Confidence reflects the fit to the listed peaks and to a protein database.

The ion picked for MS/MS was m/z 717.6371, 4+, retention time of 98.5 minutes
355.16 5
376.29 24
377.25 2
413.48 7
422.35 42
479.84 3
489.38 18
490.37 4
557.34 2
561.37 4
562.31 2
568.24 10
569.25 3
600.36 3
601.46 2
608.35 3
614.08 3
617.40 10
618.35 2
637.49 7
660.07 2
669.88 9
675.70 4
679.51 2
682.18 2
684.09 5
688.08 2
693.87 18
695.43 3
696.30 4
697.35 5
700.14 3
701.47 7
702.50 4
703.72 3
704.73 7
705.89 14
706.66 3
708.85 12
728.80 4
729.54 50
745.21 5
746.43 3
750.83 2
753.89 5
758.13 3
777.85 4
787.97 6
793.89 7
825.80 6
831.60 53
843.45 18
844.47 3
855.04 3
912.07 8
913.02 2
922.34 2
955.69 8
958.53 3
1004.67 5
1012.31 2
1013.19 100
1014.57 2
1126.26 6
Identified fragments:
* 376.29 = y1 +K[TMT6plex]
* 489.38 = y2 +L
* 617.40 = y3 +Q
* 843.45 = y5 +PE
* 422.35 = y5^2+
* 958.53 = y6 +D
* 705.89 = y11^2+
* 693.87 = b7^2+
* 729.54 = b8^2+ +A
* 855.04 = b11^2+ +PPG
* 912.07 = b12^2+ +N
* 955.69 = b13^2+ +S
* 1013.19 = b14^2+ +D
* 1126.26 = b16^2+ +PE
* 377.25 = y1 M+1
* 490.37 = y2 M+1
* 618.35 = y3 M+1
* 844.47 = y5 M+1
Proposed peptide: [TMT6plex]-K[TMT6plex]YYAELC[Carbamidomethyl]APPGNSDPEQLK[TMT6plex] (confidence 99%)
Molecular formula: C120[13C]12H206N27[15N]3O38S
Calculated mass: 2866.5144 Da
Share of listed intensity explained: 58%
Bond coverage: 9 of 18
From protein: Phosphopentomutase (PGM2, Q96G03)
Location: 567-585
Organism: Homo sapiens
Residues whose order the peaks leave open: K1-C7, P9-G11, P15-E16

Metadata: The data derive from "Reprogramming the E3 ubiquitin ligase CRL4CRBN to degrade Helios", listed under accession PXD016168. Organism(s): Homo sapiens. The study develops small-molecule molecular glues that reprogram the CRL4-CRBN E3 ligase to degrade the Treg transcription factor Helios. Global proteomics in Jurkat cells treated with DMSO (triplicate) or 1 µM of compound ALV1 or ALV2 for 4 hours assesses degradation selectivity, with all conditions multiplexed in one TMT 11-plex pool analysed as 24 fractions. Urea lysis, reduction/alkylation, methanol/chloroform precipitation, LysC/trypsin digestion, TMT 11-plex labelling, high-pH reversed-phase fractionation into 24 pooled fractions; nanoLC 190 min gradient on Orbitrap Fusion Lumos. The sample: run type: fraction series; strain: Jurkat; material: cells; health: T-cell acute lymphoblastic leukemia cell line; time: 4 hours; tmt channels: vehicle (DMSO) x3, ALV1 1 µM, ALV2 1 µM; fraction: 3. Digestion: trypsin. Fragmentation: CID; instrument: Orbitrap Fusion Lumos. MS2 resolution: low (0.5 m/z tolerance).